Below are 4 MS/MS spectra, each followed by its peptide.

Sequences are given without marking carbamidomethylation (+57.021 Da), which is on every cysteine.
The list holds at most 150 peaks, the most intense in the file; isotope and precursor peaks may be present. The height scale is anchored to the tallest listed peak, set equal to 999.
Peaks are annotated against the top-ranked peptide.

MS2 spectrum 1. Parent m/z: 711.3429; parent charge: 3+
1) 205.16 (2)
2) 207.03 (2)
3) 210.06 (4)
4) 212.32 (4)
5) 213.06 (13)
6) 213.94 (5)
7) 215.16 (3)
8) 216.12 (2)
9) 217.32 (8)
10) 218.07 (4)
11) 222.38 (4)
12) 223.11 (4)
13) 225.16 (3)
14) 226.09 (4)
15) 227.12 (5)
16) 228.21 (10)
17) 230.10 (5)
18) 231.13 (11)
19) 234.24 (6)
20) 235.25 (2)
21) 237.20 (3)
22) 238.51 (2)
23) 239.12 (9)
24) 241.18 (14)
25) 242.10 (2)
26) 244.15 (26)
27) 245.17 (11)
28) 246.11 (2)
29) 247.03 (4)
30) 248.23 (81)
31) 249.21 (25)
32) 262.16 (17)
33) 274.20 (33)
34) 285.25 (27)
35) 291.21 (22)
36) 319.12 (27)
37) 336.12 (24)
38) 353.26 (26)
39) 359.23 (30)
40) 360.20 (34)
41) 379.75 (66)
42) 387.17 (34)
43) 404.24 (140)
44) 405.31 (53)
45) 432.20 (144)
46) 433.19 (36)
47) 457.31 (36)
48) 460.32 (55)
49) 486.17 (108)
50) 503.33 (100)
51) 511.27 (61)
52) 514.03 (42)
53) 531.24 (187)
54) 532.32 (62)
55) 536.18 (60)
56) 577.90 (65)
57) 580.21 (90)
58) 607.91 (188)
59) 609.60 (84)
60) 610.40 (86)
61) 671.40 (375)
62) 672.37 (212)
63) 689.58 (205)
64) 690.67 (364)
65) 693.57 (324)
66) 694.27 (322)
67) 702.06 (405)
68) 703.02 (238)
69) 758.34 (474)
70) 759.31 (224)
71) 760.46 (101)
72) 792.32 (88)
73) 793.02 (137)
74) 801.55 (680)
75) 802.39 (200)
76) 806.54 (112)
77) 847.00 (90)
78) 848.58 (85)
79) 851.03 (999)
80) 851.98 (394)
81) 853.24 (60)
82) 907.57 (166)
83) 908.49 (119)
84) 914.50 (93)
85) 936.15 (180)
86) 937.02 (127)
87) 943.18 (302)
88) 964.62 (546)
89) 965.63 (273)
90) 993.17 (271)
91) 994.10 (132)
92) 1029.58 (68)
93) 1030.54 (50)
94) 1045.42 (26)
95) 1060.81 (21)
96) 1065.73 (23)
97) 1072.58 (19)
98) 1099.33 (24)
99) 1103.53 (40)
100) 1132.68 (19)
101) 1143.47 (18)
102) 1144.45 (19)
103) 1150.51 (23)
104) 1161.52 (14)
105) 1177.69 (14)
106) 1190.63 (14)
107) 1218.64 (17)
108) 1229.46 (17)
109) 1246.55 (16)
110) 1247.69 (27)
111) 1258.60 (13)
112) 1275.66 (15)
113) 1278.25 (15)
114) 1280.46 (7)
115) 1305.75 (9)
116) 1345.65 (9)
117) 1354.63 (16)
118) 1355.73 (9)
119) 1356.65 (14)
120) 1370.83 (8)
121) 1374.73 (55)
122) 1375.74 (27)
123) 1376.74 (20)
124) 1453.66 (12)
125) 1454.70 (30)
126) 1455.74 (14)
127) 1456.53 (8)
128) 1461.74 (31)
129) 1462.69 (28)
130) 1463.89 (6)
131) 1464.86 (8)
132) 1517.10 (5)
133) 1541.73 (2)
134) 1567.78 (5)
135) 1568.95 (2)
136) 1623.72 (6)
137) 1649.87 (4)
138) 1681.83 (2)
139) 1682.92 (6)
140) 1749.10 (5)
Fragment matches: y2 at 248.23 | y4 at 460.32 | y6 at 671.40 | y6++ at 336.12 | y7 at 758.34 | y7++ at 379.75 | y9 at 914.50 | y10 at 1029.58 | y12++ at 607.91 | y15++ at 801.55 | y16++ at 851.03 | y17++ at 907.57 | y18++ at 936.15 | y19++ at 964.62 | y20++ at 993.17 | b4 at 319.12 | b5 at 432.20 | b6 at 531.24 | b11 at 1103.53 | b12++ at 609.60 | b14 at 1374.73 | b15 at 1461.74 | b19++ at 943.18 | y14-H2O at 1454.70 | y15-H2O++ at 792.32 | b3-H2O at 244.15 | a4 at 291.21 | a5 at 404.24 | a6 at 503.33 | b5 13C at 433.19 | b6 13C at 532.32 | y7 13C at 759.31 | y10 13C at 1030.54 | b14 13C at 1375.74 | y14-H2O 13C at 1455.74 | b15 13C at 1462.69
Likeliest peptide: FGGGLVEEEGKDGVSPNPDTK
Est. probability: 99%
Precursor mass error: -0.0 ppm
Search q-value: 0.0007
Stretches of unproven order: G10-K11, G13-V14, P16-N17, P18-D19, T20-K21

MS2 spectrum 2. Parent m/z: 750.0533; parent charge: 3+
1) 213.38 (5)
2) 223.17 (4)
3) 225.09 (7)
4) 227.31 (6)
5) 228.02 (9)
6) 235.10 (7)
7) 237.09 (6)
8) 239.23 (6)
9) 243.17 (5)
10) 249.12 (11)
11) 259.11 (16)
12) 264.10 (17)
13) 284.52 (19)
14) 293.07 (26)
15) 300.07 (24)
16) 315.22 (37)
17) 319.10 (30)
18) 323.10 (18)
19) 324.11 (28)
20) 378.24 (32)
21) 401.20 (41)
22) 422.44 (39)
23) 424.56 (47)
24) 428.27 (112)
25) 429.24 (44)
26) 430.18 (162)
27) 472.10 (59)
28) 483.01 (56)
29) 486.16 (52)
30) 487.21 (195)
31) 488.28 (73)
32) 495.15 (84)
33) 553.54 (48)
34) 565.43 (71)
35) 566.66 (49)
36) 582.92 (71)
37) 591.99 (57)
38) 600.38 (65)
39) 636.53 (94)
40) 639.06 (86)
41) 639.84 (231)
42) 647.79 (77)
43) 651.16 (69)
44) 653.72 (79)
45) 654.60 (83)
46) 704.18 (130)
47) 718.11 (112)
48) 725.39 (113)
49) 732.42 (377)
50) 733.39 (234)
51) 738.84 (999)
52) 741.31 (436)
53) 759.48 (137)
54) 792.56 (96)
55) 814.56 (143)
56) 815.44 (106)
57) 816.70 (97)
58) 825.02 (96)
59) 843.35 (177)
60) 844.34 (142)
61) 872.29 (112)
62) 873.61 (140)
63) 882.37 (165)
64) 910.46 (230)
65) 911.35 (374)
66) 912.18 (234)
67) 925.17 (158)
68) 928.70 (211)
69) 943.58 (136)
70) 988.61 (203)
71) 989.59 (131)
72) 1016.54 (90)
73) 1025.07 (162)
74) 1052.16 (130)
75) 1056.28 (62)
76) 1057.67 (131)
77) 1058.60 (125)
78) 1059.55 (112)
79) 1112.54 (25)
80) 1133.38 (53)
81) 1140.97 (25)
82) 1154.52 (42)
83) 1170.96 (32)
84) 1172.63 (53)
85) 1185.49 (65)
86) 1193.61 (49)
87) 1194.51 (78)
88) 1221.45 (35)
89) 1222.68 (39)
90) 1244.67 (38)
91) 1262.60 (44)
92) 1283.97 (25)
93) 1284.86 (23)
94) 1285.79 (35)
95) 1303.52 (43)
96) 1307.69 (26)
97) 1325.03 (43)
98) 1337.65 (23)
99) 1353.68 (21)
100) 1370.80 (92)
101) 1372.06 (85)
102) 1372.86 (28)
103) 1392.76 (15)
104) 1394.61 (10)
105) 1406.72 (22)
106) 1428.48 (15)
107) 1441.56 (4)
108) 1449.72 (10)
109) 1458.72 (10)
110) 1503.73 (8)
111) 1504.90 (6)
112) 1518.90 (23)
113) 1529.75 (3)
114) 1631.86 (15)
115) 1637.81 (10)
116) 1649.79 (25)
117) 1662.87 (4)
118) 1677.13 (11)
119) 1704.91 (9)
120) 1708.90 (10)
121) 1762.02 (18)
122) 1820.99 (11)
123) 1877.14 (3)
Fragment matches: y4 at 430.18 | y5 at 487.21 | y6 at 600.38 | y8 at 843.35 | y17++ at 911.35 | b3 at 315.22 | b4 at 428.27 | b6 at 639.06 | b11 at 1193.61 | b12++ at 653.72 | b15++ at 825.02 | b17++ at 910.46 | a7 at 725.39 | b4 13C at 429.24 | y5 13C at 488.28
Likeliest peptide: SLNLPNNPLDDIVDQLGGPEK
Est. probability: 90%
Precursor mass error: -0.1 ppm
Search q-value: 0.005
Stretches of unproven order: S1-N3, P5-N6, N7-D11, D14-Q15, G18-K21

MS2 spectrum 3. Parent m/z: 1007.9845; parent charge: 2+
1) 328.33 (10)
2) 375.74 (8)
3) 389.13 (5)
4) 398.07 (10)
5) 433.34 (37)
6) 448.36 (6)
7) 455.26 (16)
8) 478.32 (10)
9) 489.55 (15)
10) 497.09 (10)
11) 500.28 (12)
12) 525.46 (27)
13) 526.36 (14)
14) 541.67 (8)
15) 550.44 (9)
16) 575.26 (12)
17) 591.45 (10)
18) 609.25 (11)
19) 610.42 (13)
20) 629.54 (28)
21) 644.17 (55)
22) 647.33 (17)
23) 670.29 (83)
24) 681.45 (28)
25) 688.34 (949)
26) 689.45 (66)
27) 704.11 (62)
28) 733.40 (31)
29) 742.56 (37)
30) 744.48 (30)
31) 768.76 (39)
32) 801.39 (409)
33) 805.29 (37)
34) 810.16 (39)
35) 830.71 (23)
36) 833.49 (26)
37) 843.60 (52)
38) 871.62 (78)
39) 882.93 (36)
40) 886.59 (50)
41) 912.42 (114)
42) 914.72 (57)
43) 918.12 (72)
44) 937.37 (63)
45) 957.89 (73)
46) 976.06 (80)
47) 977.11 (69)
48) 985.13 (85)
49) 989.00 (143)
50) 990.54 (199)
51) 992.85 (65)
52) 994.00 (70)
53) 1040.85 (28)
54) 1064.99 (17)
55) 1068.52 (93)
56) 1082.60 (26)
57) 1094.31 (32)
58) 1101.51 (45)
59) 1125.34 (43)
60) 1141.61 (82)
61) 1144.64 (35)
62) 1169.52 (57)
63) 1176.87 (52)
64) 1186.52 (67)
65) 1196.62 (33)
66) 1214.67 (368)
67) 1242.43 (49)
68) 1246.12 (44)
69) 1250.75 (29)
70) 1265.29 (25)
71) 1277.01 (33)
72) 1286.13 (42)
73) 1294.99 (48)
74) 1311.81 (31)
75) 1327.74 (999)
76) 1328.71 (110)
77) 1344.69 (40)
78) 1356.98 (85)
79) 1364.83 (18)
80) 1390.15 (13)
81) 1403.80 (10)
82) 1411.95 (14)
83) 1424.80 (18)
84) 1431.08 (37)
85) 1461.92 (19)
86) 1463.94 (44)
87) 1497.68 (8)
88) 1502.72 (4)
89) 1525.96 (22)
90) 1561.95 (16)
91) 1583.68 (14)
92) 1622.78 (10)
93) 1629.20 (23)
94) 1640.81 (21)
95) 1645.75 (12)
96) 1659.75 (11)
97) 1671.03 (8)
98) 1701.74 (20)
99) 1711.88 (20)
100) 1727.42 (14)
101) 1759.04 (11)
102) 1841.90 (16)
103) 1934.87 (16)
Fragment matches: y6 at 688.34 | y7 at 801.39 | y8 at 914.72 | y10 at 1144.64 | b5 at 629.54 | b6 at 742.56 | b7 at 871.62 | b9 at 1101.51 | b10 at 1214.67 | b11 at 1327.74 | b14 at 1640.81 | y6-H2O at 670.29 | b10-H2O at 1196.62 | a7 at 843.60 | y6 13C at 689.45 | b11 13C at 1328.71
Likeliest peptide: [-17.0265]-QFIQELEDDILPSEAER
Est. probability: 99%
Precursor mass error: +0.7 ppm
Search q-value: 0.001
Stretches of unproven order: Q1-E5, P12-E14, A15-R17

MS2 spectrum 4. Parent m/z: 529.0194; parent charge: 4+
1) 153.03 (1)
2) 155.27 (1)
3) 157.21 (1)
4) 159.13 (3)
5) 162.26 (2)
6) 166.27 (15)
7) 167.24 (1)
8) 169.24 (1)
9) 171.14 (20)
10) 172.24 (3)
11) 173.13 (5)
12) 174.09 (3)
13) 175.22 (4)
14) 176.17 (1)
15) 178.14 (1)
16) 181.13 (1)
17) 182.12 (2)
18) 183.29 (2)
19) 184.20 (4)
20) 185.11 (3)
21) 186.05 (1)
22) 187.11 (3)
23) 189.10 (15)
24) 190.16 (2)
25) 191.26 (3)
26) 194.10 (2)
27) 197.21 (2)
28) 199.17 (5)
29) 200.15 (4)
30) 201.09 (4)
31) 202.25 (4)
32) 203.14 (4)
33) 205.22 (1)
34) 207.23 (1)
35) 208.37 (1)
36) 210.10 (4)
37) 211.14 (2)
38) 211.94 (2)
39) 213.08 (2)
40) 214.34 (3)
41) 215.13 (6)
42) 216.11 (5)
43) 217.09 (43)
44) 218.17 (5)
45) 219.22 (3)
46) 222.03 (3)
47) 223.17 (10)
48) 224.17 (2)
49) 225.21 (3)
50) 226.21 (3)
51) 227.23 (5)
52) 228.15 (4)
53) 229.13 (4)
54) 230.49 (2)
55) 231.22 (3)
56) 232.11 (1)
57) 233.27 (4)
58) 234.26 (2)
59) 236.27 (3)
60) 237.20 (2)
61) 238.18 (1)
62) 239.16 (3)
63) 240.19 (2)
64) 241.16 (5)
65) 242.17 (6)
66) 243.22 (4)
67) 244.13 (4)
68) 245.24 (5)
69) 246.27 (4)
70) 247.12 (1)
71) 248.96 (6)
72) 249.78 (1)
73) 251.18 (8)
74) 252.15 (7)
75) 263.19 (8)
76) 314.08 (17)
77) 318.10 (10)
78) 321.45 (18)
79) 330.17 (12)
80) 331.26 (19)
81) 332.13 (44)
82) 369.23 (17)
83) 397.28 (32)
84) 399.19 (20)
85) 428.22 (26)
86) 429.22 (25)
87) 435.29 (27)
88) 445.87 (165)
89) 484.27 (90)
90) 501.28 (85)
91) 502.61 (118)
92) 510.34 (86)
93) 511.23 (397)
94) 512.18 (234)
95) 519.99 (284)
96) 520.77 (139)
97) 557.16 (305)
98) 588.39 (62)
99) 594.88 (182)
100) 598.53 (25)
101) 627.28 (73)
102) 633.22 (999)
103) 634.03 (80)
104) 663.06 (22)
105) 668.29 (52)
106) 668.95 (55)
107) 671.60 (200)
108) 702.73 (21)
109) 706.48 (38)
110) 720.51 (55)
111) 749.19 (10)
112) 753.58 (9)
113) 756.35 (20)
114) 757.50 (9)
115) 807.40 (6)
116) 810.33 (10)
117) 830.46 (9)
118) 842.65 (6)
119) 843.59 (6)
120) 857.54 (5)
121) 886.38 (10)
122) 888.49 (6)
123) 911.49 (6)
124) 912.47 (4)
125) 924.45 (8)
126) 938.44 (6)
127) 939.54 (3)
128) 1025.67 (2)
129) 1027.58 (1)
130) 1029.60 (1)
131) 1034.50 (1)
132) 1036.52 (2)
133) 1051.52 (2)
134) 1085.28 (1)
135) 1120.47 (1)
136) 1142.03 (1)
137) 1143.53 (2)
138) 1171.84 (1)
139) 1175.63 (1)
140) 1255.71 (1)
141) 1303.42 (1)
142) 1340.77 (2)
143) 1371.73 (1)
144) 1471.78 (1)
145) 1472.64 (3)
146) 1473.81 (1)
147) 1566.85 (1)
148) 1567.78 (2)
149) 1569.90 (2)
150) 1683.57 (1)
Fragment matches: y10++ at 588.39 | y11+++ at 435.29 | y13+++ at 502.61 | y14+++ at 557.16 | y15+++ at 594.88 | y16+++ at 633.22 | b2 at 217.09 | b3 at 332.13 | b11++ at 598.53 | y17+++ or b12-NH3++ at 671.60
Likeliest peptide: TDDLYSDKLSGYIPVDRR
Est. probability: 99%
Precursor mass error: -0.1 ppm
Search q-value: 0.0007
Stretches of unproven order: T1-D2, S6-D7, L9-G11, Y12-R18

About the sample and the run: Species sampled: Arabidopsis thaliana. Peptides were generated by digestion with trypsin. Spectra from LTQ Orbitrap Velos. The fragment scans are low resolution (about ±0.5 m/z).